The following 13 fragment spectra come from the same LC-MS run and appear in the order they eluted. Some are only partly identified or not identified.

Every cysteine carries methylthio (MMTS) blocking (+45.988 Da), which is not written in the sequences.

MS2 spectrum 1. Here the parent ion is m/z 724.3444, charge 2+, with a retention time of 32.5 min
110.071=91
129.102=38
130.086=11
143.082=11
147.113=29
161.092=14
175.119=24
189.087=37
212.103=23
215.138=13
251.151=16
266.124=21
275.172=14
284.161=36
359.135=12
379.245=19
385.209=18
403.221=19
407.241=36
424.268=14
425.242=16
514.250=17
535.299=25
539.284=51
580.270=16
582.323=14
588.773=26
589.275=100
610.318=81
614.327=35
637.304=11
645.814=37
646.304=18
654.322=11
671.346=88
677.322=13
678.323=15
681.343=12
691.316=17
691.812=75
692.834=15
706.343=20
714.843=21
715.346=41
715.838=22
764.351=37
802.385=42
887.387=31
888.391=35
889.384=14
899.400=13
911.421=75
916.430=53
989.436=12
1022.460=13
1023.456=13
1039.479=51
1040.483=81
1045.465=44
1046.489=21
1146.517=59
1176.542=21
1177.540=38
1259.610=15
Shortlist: {"STLTENMGPNQQK": "99%"}
Monoisotopic mass: 1446.6773 Da
Error: -2.1 ppm
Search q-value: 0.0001
Order not shown by the fragments: S1-T2, P9-N10
Peak labels: 129.10 -> y1-18, 130.09 -> y1-17, 147.11 -> y1, 161.09 -> a2, 189.09 -> b2, 275.17 -> y2, 284.16 -> b3-18, 385.21 -> b4-18, 403.22 -> b4, 514.25 -> b5-18, 614.33 -> y5, 646.30 -> b6, 654.32 -> y6-17, 671.35 -> y6, 715.35 -> precursor-18^2, 715.84 -> precursor-17^2, 802.39 -> y7, 899.40 -> y8-17, 916.43 -> y8, 1045.47 -> b10, 1146.52 -> y10, 1259.61 -> y11
Likely also present: GVLHQFSGTETNR (2+, m/z 723.36): 175.12 -> y1, 407.24 -> b4, 535.30 -> b5, 677.32 -> y6, 764.35 -> y7, 911.42 -> y8, 1039.48 -> y9, 1176.54 -> y10

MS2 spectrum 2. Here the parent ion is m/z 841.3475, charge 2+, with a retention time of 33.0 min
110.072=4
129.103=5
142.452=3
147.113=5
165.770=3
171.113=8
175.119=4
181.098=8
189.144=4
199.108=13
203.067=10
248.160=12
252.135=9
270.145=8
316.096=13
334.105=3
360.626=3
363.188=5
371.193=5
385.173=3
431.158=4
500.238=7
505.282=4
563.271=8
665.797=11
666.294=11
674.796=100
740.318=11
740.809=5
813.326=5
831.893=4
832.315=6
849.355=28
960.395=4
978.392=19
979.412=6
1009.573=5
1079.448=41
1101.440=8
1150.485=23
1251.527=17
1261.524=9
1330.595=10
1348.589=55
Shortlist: {"DSMPTATEGNDEADTK": "99%"}
Monoisotopic mass: 1680.6785 Da
Error: +1.2 ppm
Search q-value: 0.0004
Order not shown by the fragments: D1-S2, G9-D11, E12-A13
Peak labels: 129.10 -> y1-18, 147.11 -> y1, 171.11 -> int. PT-28, 181.10 -> int. PT-18, 199.11 -> int. PT, 203.07 -> b2, 248.16 -> y2, 252.14 -> int. PTA-18, 270.15 -> int. PTA, 316.10 -> b3-18, 334.11 -> b3, 363.19 -> y3, 371.19 -> int. PTAT, 431.16 -> b4, 500.24 -> int. PTATE, 563.27 -> y5, 665.80 -> y13-18^2, 666.29 -> y13-17^2, 674.80 -> y13^2, 740.32 -> y14^2, 832.32 -> y8-17, 849.36 -> y8, 960.40 -> y9-18, 978.39 -> y9, 1079.45 -> y10, 1150.49 -> y11, 1251.53 -> y12, 1330.60 -> y13-18, 1348.59 -> y13

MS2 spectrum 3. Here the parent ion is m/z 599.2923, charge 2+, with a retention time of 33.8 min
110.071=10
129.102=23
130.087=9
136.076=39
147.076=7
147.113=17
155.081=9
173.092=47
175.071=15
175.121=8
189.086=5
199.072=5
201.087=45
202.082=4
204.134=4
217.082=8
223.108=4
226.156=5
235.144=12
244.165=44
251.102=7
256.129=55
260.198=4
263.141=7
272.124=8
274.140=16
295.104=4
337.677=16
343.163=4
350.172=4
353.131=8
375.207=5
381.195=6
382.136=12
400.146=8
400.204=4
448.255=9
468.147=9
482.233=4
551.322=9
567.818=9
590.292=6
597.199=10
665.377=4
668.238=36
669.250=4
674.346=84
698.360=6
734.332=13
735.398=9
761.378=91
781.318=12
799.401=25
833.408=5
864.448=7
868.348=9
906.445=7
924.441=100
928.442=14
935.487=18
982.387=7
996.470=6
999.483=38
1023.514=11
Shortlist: {"SSVYSPESSVR": "99%"}
Monoisotopic mass: 1196.5673 Da
Error: +2.3 ppm
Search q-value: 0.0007
Order not shown by the fragments: P6-E7, S8-V10
Peak labels: 136.08 -> immonium Y, 147.08 -> a2, 175.07 -> b2, 175.12 -> y1, 189.09 -> int. ES-28, 199.07 -> int. ES-18, 217.08 -> int. ES, 223.11 -> int. YS-28, 235.14 -> int. VY-28, 251.10 -> int. YS, 256.13 -> b3-18, 263.14 -> int. VY, 274.14 -> b3, 337.68 -> y6^2, 350.17 -> int. SVY, 381.20 -> y7^2, 448.26 -> y4, 590.29 -> precursor-18^2, 674.35 -> y6, 761.38 -> y7, 906.45 -> y8-18, 924.44 -> y8, 1023.51 -> y9
Likely also present: AEAETM(+15.99)YQIK (2+, m/z 600.29): 147.11 -> y1, 201.09 -> b2, 260.20 -> y2, 272.12 -> b3, 551.32 -> y4, 698.36 -> y5, 799.40 -> y6, 928.44 -> y7, 999.48 -> y8

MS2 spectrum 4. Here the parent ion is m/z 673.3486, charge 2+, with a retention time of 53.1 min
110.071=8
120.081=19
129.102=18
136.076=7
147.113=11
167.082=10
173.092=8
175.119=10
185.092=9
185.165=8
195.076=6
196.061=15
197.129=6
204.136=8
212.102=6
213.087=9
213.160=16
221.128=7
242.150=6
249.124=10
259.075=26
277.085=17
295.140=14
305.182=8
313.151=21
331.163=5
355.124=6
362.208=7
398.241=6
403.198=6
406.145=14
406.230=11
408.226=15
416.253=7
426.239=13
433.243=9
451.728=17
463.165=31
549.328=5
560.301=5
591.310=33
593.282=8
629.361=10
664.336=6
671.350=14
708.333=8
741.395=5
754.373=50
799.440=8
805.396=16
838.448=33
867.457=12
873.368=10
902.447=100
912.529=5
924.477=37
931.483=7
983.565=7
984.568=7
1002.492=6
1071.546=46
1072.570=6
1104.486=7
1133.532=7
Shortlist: {"GATTLPPPSVM(+15.99)MK": "45%", "GATTLPPPSVMM(+15.99)K": "45%"}
Peak labels (top candidate): 129.10 -> y1-18, 147.11 -> y1, 212.10 -> b3-18, 313.15 -> b4-18, 331.16 -> b4, 403.20 -> y7^2, 426.24 -> b5-18, 451.73 -> y8^2, 593.28 -> y5-18, 664.34 -> precursor-18^2, 741.40 -> y7-64, 805.40 -> y7, 838.45 -> y8-64, 902.45 -> y8
Likely also present: EM(+15.99)FGLYGQTTGK (2+, m/z 674.32): 204.14 -> y2, 277.09 -> b2, 305.18 -> y3, 406.23 -> y4, 591.31 -> y6, 754.37 -> y7, 867.46 -> y8, 924.48 -> y9, 1071.55 -> y10

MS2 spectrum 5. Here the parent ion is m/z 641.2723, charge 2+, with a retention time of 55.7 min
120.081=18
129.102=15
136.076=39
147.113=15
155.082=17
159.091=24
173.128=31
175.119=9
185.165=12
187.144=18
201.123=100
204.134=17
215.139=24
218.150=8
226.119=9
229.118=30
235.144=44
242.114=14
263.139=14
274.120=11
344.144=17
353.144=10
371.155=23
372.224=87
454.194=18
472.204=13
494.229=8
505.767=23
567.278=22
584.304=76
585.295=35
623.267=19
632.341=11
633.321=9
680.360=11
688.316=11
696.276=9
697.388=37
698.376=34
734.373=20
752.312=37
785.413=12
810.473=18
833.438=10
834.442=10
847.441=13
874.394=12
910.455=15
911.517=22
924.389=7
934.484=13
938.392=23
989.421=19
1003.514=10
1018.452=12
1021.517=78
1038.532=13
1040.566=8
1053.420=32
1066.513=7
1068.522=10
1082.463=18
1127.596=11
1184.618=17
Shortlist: {"DLDWEEEM(+15.99)AK": "99%"}
Monoisotopic mass: 1280.5231 Da
Error: +5.4 ppm
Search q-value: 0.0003
Order not shown by the fragments: D1-L2, E7-M8
Peak labels: 129.10 -> y1-18, 147.11 -> y1, 159.09 -> immonium W, 201.12 -> a2, 218.15 -> y2, 229.12 -> b2, 344.14 -> b3, 494.23 -> y4, 623.27 -> y5, 688.32 -> y6-64, 752.31 -> y6, 874.39 -> y7-64, 938.39 -> y7, 989.42 -> y8-64, 1053.42 -> y8

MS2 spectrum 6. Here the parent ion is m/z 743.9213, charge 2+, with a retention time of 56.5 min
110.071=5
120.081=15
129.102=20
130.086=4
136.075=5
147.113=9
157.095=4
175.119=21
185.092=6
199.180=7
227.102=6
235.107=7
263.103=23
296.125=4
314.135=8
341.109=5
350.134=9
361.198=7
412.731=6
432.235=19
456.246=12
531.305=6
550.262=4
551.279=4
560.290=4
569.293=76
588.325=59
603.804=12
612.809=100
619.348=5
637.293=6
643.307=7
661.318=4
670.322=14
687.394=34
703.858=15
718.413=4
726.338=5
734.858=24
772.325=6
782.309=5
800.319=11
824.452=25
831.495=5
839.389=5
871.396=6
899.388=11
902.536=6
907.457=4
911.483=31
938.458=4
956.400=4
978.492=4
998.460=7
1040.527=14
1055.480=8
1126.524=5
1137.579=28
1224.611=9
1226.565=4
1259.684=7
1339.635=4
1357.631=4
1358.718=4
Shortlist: {"KVEDLALVSGVGATK": "90%"}
Monoisotopic mass: 1485.8403 Da
Error: -8.2 ppm
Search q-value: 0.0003
Order not shown by the fragments: K1-V2, E3-L5, S9-T14
Peak labels: 129.10 -> y1-18, 130.09 -> y1-17, 147.11 -> y1, 619.35 -> y7, 718.41 -> y8, 831.50 -> y9, 902.54 -> y10, 1259.68 -> y13
Likely also present: FDSPESHVGVAWR (2+, m/z 743.86): 175.12 -> y1, 263.10 -> b2, 350.13 -> b3, 361.20 -> y2, 432.24 -> y3, 531.31 -> y4, 588.33 -> y5, 687.39 -> y6, 800.32 -> b7, 824.45 -> y7, 899.39 -> b8, 911.48 -> y8, 1040.53 -> y9, 1055.48 -> b10, 1126.52 -> b11, 1137.58 -> y10, 1224.61 -> y11, 1339.64 -> y12

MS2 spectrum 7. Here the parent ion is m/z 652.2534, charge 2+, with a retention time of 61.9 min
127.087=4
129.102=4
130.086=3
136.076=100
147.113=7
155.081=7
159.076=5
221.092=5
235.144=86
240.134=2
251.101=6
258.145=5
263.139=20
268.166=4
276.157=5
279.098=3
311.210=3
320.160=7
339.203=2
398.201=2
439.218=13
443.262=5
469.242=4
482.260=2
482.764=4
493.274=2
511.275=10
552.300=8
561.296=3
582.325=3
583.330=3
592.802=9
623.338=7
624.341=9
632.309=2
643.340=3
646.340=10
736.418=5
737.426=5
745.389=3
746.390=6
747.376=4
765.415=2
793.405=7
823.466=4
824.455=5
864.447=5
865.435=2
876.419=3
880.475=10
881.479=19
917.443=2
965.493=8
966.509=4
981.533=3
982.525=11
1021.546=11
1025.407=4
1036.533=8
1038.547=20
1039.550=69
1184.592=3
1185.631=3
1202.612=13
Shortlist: {"DYCEADGLSER": "90%"}
Monoisotopic mass: 1302.4857 Da
Error: +5.1 ppm
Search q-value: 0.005
Order not shown by the fragments: D1-Y2, A5-D6, G7-R11
Peak labels: 136.08 -> immonium Y, 251.10 -> a2, 279.10 -> b2, 561.30 -> y5, 747.38 -> y7, 876.42 -> y8, 1025.41 -> y9

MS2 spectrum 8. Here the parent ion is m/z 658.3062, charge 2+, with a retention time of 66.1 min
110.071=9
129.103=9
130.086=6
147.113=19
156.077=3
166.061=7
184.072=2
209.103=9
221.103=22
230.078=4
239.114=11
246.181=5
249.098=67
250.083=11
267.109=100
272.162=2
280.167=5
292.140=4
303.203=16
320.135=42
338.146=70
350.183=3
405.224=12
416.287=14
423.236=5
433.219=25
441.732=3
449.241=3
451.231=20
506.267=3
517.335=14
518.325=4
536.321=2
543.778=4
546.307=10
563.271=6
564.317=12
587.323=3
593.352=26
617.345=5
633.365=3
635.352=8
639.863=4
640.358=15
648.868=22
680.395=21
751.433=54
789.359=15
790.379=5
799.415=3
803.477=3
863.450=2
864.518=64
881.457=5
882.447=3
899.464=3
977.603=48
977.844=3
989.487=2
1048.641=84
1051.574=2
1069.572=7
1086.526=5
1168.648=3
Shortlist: {"NDPSLPEPACVK": "90%"}
Monoisotopic mass: 1314.5948 Da
Error: +2.3 ppm
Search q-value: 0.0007
Order not shown by the fragments: N1-D2, S4-L5, P6-E7, P8-C10
Peak labels: 129.10 -> y1-18, 130.09 -> y1-17, 147.11 -> y1, 230.08 -> b2, 246.18 -> y2, 338.15 -> y6-17^2, 543.78 -> y10^2, 563.27 -> y5, 789.36 -> y7, 989.49 -> y9, 1086.53 -> y10
Likely also present: EHALLAYTLGVK (2+, m/z 657.88): 267.11 -> b2, 303.20 -> y3, 416.29 -> y4, 451.23 -> b4, 517.34 -> y5, 564.32 -> b5, 635.35 -> b6, 680.40 -> y6, 751.43 -> y7, 864.52 -> y8, 899.46 -> b8, 977.60 -> y9, 1048.64 -> y10, 1069.57 -> b10

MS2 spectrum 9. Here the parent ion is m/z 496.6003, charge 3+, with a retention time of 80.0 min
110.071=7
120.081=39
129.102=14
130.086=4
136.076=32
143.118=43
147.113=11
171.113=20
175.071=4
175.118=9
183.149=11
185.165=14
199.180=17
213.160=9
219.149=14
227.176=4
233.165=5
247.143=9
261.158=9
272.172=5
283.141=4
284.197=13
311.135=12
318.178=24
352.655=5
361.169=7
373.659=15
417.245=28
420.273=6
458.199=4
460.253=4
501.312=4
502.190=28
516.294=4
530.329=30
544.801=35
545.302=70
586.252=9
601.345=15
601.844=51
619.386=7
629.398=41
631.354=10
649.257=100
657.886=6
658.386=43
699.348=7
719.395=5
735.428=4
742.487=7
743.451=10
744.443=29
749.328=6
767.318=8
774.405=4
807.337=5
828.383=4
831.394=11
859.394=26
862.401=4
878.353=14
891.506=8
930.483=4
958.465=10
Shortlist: {"DRDDFPIVLVGNK": "99%"}
Monoisotopic mass: 1486.7780 Da
Error: +0.7 ppm
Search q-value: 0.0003
Order not shown by the fragments: D1-D4
Peak labels: 120.08 -> immonium F, 129.10 -> y1-18, 130.09 -> y1-17, 147.11 -> y1, 261.16 -> y2, 318.18 -> y3, 373.66 -> b6^2, 417.25 -> y4, 420.27 -> y8^2, 502.19 -> b4, 530.33 -> y5, 629.40 -> y6, 649.26 -> b5, 742.49 -> y7, 859.39 -> b7, 958.47 -> b8

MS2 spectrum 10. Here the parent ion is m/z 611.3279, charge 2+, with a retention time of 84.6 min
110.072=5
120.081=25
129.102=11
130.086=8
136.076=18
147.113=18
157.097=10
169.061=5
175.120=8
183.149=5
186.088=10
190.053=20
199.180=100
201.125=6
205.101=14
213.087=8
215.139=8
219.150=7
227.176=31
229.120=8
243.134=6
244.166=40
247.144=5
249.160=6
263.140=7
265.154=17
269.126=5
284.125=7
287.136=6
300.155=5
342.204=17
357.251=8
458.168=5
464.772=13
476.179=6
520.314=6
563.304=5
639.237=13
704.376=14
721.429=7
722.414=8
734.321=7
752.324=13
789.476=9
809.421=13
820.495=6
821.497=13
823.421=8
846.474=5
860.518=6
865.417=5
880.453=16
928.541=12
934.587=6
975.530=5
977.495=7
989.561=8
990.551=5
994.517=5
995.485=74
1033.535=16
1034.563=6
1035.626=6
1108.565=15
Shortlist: {"TMEALLSSIEK": "90%"}
Monoisotopic mass: 1220.6322 Da
Error: +7.4 ppm
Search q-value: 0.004
Order not shown by the fragments: T1-M2, S7-E10
Peak labels: 129.10 -> y1-18, 130.09 -> y1-17, 147.11 -> y1, 205.10 -> a2, 563.30 -> y5, 789.48 -> y7, 860.52 -> y8, 989.56 -> y9

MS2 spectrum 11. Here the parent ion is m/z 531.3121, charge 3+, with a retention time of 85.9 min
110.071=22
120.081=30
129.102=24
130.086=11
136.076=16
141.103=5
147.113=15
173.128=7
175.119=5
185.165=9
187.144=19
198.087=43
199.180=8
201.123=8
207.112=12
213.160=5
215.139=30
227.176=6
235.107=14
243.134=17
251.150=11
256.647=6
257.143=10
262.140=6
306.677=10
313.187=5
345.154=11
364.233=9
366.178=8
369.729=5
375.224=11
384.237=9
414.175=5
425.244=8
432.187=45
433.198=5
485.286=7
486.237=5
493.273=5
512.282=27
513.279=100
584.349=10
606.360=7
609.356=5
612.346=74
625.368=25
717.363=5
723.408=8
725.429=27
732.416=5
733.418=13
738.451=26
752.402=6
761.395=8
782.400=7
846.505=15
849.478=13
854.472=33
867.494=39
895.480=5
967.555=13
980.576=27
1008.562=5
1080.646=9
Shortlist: {"RINEVLELLHLDK": "99%"}
Monoisotopic mass: 1590.9093 Da
Error: +3.2 ppm
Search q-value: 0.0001
Order not shown by the fragments: R1-N3
Peak labels: 110.07 -> immonium H, 129.10 -> y1-18, 130.09 -> y1-17, 147.11 -> y1, 185.17 -> int. VL-28, 199.18 -> int. LL-28, 213.16 -> int. VL, 215.14 -> int. LE-28, 227.18 -> int. LL, 243.13 -> int. LE, 251.15 -> int. LH, 256.65 -> y4^2, 257.14 -> b4^2, 262.14 -> y2, 306.68 -> b5^2, 313.19 -> y5^2, 364.23 -> int. LLH, 366.18 -> int. HLD, 369.73 -> y6^2, 375.22 -> y3, 384.24 -> b3, 425.24 -> y7-18^2, 485.29 -> a4, 493.27 -> int. ELLH, 512.28 -> y4, 513.28 -> b4, 584.35 -> a5, 609.36 -> b10^2, 612.35 -> b5, 625.37 -> y5, 723.41 -> b12^2, 725.43 -> b6, 738.45 -> y6, 849.48 -> y7-18, 854.47 -> b7, 867.49 -> y7, 967.56 -> b8, 980.58 -> y8, 1080.65 -> b9

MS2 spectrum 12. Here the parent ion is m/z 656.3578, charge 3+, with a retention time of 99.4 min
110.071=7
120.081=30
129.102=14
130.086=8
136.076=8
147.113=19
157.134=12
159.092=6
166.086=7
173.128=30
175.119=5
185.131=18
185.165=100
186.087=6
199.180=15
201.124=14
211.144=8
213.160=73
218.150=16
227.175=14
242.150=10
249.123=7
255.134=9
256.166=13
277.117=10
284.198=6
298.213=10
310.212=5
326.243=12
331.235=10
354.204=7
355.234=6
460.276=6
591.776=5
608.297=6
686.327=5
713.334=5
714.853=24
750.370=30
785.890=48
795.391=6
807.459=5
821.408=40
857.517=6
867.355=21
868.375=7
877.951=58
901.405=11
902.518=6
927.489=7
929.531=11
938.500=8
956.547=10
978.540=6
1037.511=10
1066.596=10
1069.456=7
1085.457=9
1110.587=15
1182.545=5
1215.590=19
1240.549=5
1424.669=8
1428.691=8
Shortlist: {"IVLAAAGGVCHNELLELAK": "99%"}
Monoisotopic mass: 1966.0380 Da
Error: +6.9 ppm
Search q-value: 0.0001
Order not shown by the fragments: G7-V9, N12-L15
Peak labels: 110.07 -> immonium H, 129.10 -> y1-18, 130.09 -> y1-17, 147.11 -> y1, 185.17 -> a2, 186.09 -> int. AGG, 199.18 -> int. LL-28, 201.12 -> y2-17, 213.16 -> b2, 218.15 -> y2, 227.18 -> int. LL, 256.17 -> int. LAA, 284.20 -> int. VLA, 326.24 -> b3, 331.24 -> y3, 355.23 -> int. VLAA, 460.28 -> y4, 608.30 -> y10^2, 714.85 -> y13^2, 750.37 -> y14^2, 785.89 -> y15^2, 821.41 -> y16^2, 877.95 -> y17^2, 927.49 -> y18^2, 929.53 -> y8, 1066.60 -> y9, 1215.59 -> y10, 1428.69 -> y13

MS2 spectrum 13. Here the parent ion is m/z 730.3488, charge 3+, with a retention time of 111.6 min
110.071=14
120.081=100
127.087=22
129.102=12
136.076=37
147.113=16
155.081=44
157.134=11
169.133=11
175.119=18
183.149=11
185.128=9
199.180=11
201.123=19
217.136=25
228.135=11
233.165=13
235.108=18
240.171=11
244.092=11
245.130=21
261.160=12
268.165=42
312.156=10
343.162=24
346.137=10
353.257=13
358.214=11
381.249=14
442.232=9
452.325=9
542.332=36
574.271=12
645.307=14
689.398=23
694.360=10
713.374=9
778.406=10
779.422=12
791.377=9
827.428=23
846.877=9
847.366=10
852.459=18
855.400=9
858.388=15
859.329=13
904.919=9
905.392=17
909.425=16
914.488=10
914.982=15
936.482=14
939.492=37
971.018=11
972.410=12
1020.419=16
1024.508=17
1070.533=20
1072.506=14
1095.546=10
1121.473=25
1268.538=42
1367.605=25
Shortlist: {"EVQGNESDLFMSYFPQGLK": "90%"}
Monoisotopic mass: 2188.0147 Da
Error: +4.5 ppm
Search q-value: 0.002
Order not shown by the fragments: E1-F10, P15-L18
Peak labels: 120.08 -> immonium F, 129.10 -> y1-18, 136.08 -> immonium Y, 147.11 -> y1, 201.12 -> a2, 542.33 -> y5, 689.40 -> y6, 852.46 -> y7, 939.49 -> y8, 1070.53 -> y9

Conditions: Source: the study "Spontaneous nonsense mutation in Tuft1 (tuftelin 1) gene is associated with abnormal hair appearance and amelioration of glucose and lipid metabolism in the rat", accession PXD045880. Sample organism: Rattus norvegicus. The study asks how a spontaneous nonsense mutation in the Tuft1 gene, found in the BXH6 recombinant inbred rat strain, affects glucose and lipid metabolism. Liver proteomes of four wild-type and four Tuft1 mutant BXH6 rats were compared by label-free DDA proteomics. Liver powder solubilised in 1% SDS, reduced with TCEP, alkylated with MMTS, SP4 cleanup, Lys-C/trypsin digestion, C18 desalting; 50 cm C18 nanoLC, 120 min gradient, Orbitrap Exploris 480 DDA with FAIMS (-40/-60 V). Conditions of this sample: strain: BXH6 recombinant inbred; material: liver; genotype: Tuft1 nonsense mutant. Digestion enzyme: trypsin. Spectra were recorded on Orbitrap Exploris 480 using HCD fragmentation.